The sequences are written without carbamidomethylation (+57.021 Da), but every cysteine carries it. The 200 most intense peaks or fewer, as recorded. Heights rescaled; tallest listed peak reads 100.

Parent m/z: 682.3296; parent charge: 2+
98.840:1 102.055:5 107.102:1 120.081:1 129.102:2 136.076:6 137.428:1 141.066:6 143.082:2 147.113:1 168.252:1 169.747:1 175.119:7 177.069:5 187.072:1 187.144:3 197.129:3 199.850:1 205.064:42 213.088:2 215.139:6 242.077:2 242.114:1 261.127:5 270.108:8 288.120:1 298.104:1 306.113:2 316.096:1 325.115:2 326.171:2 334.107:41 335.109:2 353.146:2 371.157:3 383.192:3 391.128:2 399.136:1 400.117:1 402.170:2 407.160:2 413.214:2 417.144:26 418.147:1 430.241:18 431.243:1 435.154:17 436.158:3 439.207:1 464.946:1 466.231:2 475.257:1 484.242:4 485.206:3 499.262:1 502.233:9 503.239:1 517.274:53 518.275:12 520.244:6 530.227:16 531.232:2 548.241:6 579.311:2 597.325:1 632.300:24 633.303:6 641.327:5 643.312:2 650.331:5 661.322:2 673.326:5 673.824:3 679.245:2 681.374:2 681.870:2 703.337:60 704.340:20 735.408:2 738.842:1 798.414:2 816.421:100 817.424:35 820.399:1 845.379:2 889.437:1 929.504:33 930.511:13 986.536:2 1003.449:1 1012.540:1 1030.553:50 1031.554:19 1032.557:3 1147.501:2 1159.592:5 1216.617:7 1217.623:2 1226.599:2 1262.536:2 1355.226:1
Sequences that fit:
1. M[Oxidation]GETILADSPGTR [high]
Modified residues: oxidation on M1
Error: -0.2 ppm
Backbone bonds with an ion: 10 of 12
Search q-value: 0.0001
Protein match: Slr0619 protein (slr0619, Q55861)
Protein positions: 37-49
Taxon: Synechocystis sp.
Precursor neutral mass: 1362.645 Da
Order taken from the database: P10-T12
Explained peaks:
| m/z | ion |
|---|---|
| 175.119 | y1 |
| 430.241 | y4 |
| 517.274 | y5 |
| 632.300 | y6 |
| 703.337 | y7 |
| 816.421 | y8 |
| 929.504 | y9 |
| 1030.553 | y10 |
| 1159.592 | y11 |
| 1216.617 | y12 |
| 205.064 | b2 |
| 334.107 | b3 |
| 435.154 | b4 |
| 548.241 | b5 |
| 661.322 | b6 |
| 413.214 | y4-NH3 |
| 499.262 | y5-H2O |
| 798.414 | y8-H2O |
| 1012.540 | y10-H2O |
| 141.066 | b2-CH4SO |
| 270.108 | b3-CH4SO |
| 316.096 | b3-H2O |
| 371.157 | b4-CH4SO |
| 417.144 | b4-H2O |
| 484.242 | b5-CH4SO |
| 530.227 | b5-H2O |
| 597.325 | b6-CH4SO |
| 643.312 | b6-H2O |
| 177.069 | a2 |
| 306.113 | a3 |
| 407.160 | a4 |
| 520.244 | a5 |
| 650.331 | precursor-CH4SO++ |
| 673.326 | precursor-H2O++ |
| 187.072 | internal-GE |
| 187.144 | internal-TI-CO |
| 197.129 | internal-TI-H2O |
| 215.139 | internal-TI |
| 242.114 | internal-SPG |
| 288.120 | internal-GET |
| 102.055 | immonium E |
| 335.109 | b3 isotope |
| 418.147 | b4-H2O isotope |
| 431.243 | y4 isotope |
| 436.158 | b4 isotope |
| 518.275 | y5 isotope |
| 531.232 | b5-H2O isotope |
| 633.303 | y6 isotope |
| 673.824 | precursor-H2O++ isotope |
| 704.340 | y7 isotope |
| 817.424 | y8 isotope |
| 930.511 | y9 isotope |
| 1031.554 | y10 isotope |
| 1032.557 | y10 2nd isotope |
| 1217.623 | y12 isotope |

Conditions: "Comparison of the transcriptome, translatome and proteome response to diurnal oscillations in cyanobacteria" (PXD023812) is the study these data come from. The sample under study is from Synechocystis sp. PCC 6803 substr. GT-I. Sample details: strain: PCC 6803 substrain GT-I; material: cells; medium: BG-11; setting: turbidostat photobioreactor, artificial day-night light regime, 7% CO2. Digestion of the proteins employed trypsin. The mass spectrometer used was Q Exactive HF, with HCD as the fragmentation method.